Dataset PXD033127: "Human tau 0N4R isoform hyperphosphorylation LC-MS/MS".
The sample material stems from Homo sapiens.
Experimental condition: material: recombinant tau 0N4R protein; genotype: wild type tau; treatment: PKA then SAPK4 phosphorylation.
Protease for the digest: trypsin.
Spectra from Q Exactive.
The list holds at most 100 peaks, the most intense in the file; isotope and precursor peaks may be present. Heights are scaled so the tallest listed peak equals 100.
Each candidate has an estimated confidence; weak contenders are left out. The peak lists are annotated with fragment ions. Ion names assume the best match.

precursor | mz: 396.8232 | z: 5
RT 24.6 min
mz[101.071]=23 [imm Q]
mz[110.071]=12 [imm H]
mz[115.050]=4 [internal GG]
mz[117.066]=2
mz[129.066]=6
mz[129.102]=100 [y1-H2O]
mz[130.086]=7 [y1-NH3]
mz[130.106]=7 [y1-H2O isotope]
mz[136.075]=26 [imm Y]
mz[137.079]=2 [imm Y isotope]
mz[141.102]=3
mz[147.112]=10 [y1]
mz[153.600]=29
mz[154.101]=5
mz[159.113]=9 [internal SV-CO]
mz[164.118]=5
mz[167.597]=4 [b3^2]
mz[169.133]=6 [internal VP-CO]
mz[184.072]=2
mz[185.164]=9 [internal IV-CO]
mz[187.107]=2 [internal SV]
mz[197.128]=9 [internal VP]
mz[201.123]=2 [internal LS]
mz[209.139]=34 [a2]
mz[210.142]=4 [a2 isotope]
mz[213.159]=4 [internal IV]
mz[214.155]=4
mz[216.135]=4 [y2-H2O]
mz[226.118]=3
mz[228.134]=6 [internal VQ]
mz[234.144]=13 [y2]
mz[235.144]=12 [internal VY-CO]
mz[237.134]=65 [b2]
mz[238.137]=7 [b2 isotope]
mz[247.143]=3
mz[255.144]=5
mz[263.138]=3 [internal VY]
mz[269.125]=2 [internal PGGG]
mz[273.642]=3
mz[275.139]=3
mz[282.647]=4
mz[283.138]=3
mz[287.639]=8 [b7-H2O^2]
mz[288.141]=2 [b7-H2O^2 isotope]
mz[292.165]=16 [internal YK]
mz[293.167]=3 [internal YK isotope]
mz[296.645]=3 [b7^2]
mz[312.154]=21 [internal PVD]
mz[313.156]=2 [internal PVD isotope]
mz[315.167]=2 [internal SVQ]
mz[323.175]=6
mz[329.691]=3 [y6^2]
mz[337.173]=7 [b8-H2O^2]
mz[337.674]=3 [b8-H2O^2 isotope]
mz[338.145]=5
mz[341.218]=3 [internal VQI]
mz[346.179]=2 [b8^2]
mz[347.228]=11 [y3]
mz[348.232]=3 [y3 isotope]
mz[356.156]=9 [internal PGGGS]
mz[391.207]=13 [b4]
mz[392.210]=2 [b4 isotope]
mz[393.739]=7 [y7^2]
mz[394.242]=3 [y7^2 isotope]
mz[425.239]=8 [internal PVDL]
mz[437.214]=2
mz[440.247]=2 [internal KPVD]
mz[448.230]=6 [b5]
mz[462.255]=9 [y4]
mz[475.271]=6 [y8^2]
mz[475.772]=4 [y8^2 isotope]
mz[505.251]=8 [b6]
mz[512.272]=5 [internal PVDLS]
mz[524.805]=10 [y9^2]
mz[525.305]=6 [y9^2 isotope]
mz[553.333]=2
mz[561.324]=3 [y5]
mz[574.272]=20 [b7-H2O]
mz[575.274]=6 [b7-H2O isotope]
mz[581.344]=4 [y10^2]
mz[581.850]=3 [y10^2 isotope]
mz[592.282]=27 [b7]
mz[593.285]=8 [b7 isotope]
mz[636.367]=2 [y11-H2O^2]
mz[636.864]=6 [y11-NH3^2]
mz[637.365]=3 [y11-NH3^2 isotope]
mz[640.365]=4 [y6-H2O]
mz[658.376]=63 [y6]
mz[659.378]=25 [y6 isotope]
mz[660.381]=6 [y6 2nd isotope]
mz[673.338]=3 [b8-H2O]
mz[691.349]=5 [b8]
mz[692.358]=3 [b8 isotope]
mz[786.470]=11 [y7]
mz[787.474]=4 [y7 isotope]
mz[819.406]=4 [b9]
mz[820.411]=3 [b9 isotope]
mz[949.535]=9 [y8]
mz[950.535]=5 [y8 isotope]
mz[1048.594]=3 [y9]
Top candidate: HVPGGGSVQIVYKPVDLSK [almost certain]
Elemental formula: C90H146N24O26
Theoretical neutral mass: 1979.0840 Da
Precursor mass error: -2.2 ppm
Share of listed intensity explained: 89%
Species: Homo sapiens
Order taken from the database: H1-V2